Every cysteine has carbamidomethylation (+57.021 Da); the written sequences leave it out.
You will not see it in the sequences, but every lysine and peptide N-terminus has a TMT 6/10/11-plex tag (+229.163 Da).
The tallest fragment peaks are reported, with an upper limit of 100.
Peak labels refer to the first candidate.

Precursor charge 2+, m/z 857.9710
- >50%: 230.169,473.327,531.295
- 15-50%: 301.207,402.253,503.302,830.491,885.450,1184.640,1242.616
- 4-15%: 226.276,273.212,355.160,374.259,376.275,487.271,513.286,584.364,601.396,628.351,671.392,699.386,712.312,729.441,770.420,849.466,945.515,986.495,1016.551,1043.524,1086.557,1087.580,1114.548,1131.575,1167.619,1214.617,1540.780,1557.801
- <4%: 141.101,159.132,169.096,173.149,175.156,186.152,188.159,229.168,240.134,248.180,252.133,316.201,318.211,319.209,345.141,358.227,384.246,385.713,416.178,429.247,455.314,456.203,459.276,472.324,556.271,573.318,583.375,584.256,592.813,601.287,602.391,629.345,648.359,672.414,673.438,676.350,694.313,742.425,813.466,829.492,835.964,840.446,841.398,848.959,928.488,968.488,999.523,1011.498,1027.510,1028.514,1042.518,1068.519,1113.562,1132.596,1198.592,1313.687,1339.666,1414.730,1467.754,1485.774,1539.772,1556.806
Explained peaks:
m/z 376.275: y1
m/z 473.327: y2
m/z 672.414: y4
m/z 729.441: y5
m/z 830.491: y6
m/z 945.515: y7
m/z 1016.551: y8
m/z 1087.580: y9
m/z 1184.640: y10
m/z 1313.687: y11
m/z 1414.730: y12
m/z 301.207: b1
m/z 402.253: b2
m/z 531.295: b3
m/z 628.351: b4
m/z 699.386: b5
m/z 770.420: b6
m/z 885.450: b7
m/z 986.495: b8
m/z 1043.524: b9
m/z 1114.548: b10
m/z 1242.616: b11
m/z 1339.666: b12
m/z 455.314: y2-18
m/z 583.375: y3-18
m/z 584.364: y3-17
m/z 813.466: y6-17
m/z 928.488: y7-17
m/z 999.523: y8-17
m/z 1167.619: y10-17
m/z 384.246: b2-18
m/z 513.286: b3-18
m/z 968.488: b8-18
m/z 273.212: a1
m/z 374.259: a2
m/z 503.302: a3
m/z 671.392: a5
m/z 742.425: a6
m/z 1086.557: a10
m/z 1214.617: a11
m/z 848.959: precursor-18^2
m/z 849.466: precursor-17^2
m/z 141.101: internal PA-28
m/z 169.096: internal PA
m/z 240.134: internal PAA
m/z 345.141: internal ADTG
m/z 355.160: internal PAAD
m/z 230.169: intact tag
Proposed sequence: ATEPAADTGAQPK
Certainty: 0.99
Mods: only the fixed ones
Formula: C68[13C]8H125N17[15N]2O25
Matched intensity: 81%
Bonds covered: 12 of 12
Protein: Zinc finger CCCH domain-containing protein 4 (ZC3H4, Q9UPT8)
Location: 1160-1172
Taxon: Homo sapiens

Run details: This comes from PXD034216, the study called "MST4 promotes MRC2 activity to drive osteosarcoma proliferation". organism=Homo sapiens. Sample details: strain: SaOS-2; material: osteosarcoma cells; tmt mix: MST4 overexpression and empty vector control, three replicates each. The proteins were cleaved with trypsin. The fragmentation method was HCD, and the measurements were made on Orbitrap Fusion.